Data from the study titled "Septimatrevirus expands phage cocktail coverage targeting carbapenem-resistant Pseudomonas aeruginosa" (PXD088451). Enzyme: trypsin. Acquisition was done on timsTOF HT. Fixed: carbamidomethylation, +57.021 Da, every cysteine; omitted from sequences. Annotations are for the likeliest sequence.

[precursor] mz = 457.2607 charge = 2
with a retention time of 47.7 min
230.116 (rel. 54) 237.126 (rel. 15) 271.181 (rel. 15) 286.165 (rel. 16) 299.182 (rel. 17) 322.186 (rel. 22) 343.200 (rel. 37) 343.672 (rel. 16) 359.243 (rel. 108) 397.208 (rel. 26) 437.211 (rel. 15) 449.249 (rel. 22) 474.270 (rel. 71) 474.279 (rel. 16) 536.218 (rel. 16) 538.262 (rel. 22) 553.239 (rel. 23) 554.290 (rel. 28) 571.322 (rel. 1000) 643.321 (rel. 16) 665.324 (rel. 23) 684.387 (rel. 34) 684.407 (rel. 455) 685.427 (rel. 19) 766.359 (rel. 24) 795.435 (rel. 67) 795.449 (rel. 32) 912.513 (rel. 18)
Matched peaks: 359.24: y3; 474.27: y4; 571.32: y5; 286.17: y5++; 684.41: y6; 230.12: b2; 343.20: b3; 271.18: y2-NH3; 554.29: y5-NH3; 795.44: y7-NH3; 538.26: b5-NH3; 397.21: internal-LPDA
Plausible peptides:
1. TQLPDALR (confident, 99%)
Modifications: none; Chemical formula: C39H68N12O13; Explained intensity: 85%; Cleavages seen: 4 of 7; Stretches of unproven order: T1-Q2, A6-R8